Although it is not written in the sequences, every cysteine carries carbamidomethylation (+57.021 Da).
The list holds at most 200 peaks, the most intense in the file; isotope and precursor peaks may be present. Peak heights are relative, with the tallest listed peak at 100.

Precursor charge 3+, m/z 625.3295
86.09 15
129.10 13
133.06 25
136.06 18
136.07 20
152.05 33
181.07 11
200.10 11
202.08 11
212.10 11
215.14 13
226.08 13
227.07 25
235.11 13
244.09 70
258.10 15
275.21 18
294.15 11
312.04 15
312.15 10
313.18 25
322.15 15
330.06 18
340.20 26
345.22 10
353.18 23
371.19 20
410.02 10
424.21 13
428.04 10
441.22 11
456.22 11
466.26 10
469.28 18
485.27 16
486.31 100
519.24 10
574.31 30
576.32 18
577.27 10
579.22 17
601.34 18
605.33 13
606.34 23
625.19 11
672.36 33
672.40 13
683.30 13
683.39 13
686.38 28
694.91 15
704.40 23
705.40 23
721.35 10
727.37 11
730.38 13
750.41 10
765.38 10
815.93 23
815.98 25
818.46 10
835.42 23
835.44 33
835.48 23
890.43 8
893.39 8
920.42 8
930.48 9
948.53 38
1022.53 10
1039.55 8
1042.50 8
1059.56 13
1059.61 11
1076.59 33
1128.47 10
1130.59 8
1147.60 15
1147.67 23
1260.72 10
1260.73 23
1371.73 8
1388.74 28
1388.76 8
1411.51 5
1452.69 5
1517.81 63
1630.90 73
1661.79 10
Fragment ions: 136.07 = imm. Y; 226.08 = b(2)-H2O; 227.07 = b(2)-NH3; 235.11 = int(YA); 244.09 = b(2); 275.21 = y(2); 466.26 = y(8)-NH3 2+; 469.28 = y(4)-NH3; 486.31 = y(4); 574.31 = y(10) 2+; 601.34 = y(5); 672.36 = y(6); 686.38 = y(12)-NH3 2+; 727.37 = b(6); 750.41 = y(13)-H2O 2+; 835.44 = y(7); 948.53 = y(8); 1022.53 = b(9)-NH3; 1039.55 = b(9); 1059.56 = y(9)-NH3; 1076.59 = y(9); 1130.59 = y(10)-NH3; 1147.60 = y(10); 1260.72 = y(11); 1371.73 = y(12)-NH3; 1388.76 = y(12); 1517.81 = y(13); 1630.90 = y(14)
Best hit: DQLEQLAQLYADPNKK (firm, 99%)
PTMs: none
Intensity explained: 45%
Bonds covered: 12 of 15
Protein match: Periplasmic nitrate reductase (napA, Q8XE47)
Protein's organism: Escherichia coli
Residues whose order the peaks leave open: D1-Q2, P13-N14

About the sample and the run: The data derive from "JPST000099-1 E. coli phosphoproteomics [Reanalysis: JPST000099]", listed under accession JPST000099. Species of origin: Escherichia coli. Conditions of this sample: extract: phosphopeptide enrichment. Digest: trypsin. Data acquired on TripleTOF 5600.